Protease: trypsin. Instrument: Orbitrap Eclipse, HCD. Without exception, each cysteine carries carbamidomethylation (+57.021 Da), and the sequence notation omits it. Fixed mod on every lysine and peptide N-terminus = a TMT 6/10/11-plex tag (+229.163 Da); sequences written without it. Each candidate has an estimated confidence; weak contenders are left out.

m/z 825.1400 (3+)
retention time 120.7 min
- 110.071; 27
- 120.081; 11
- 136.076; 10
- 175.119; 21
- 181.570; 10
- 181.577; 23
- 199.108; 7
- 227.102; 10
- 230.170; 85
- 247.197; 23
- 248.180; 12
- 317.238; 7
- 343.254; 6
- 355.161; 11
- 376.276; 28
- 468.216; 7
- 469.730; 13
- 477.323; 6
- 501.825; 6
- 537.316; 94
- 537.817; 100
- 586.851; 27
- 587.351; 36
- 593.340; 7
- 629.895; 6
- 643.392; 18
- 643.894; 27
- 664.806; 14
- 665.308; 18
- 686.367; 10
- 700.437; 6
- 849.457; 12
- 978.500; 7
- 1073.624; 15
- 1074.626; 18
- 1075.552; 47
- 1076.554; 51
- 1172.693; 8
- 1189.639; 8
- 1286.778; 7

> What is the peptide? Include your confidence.
EKLEDVLIPEQQFTLGR
Match probability: 0.99

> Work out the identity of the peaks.
120.08 immonium F, 175.12 y_1, 230.17 tag ion, 355.16 internal-PEQ, 537.32 b_5(2+), 537.82 b_5(2+)+i, 586.85 b_6(2+), 587.35 b_6(2+)+i, 593.34 y_5, 643.39 b_7(2+), 643.89 b_7(2+)+i, 849.46 y_7, 978.50 y_8, 1073.62 b_5, 1074.63 b_5+i, 1075.55 y_9, 1076.55 y_9+i, 1172.69 b_6

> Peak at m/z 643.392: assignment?
The ion b_7(2+) accounts for m/z 643.392: the first 7 residues (EKLEDVL), charge 2+.

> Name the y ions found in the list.
y1, y5, y7, y8 and y9.

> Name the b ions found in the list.
b5, b6 and b7.

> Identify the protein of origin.
Tyrosine-protein kinase receptor TYRO3 (Tyro3, P55144), residues 496 to 512.